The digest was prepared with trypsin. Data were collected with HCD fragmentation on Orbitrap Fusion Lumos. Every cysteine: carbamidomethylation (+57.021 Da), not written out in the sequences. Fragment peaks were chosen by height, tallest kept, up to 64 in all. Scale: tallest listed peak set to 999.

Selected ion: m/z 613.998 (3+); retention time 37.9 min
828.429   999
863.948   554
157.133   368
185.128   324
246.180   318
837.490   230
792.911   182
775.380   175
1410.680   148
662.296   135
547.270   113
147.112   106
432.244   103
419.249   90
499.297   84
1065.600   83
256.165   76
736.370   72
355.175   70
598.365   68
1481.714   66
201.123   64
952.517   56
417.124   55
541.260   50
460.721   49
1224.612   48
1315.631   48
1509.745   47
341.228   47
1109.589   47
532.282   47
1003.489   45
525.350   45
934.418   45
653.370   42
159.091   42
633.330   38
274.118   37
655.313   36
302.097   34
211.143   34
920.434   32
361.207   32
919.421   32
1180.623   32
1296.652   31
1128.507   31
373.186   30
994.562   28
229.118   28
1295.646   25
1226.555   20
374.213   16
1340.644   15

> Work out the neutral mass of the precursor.
Take the m/z, subtract 1.00728, multiply what remains by 3, and you get 1838.972 Da.

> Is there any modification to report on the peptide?
No, nothing to report.

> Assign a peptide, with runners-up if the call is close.
LAAIRPSQIDLDDADVK, 99%

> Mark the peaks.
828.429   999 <y15 2+>
863.948   554 <y16 2+>
157.133   368 <a2>
185.128   324 <b2>
246.180   318 <y2>
837.490   230 <b8>
792.911   182 <y14 2+>
775.380   175 <y7>
1410.680   148 <?>
662.296   135 <y6>
547.270   113 <y5>
147.112   106 <y1>
432.244   103 <y4>
419.249   90 <b8 2+>
499.297   84 <?>
1065.600   83 <b10>
256.165   76 <b3>
736.370   72 <y13 2+>
355.175   70 <?>
598.365   68 <?>
1481.714   66 <?>
201.123   64 <ID-CO internal>
952.517   56 <?>
417.124   55 <DDAD internal>
541.260   50 <PSQID internal>
460.721   49 <?>
1224.612   48 <?>
1315.631   48 <y12>
1509.745   47 <?>
341.228   47 <AIR internal>
1109.589   47 <?>
532.282   47 <?>
1003.489   45 <y9>
525.350   45 <b5>
934.418   45 <?>
653.370   42 <?>
159.091   42 <?>
633.330   38 <?>
274.118   37 <?>
655.313   36 <?>
302.097   34 <DDA internal>
211.143   34 <?>
920.434   32 <?>
361.207   32 <y3>
919.421   32 <?>
1180.623   32 <?>
1296.652   31 <?>
1128.507   31 <?>
373.186   30 <?>
994.562   28 <?>
229.118   28 <ID internal>
1295.646   25 <?>
1226.555   20 <?>
374.213   16 <?>
1340.644   15 <?>
Another precursor seems to contribute: PAKTDPADLGDVEPLADDTASQAR [z=4] - 374.213: y3 | 532.282: y5 | 633.330: y6 | 934.418: y9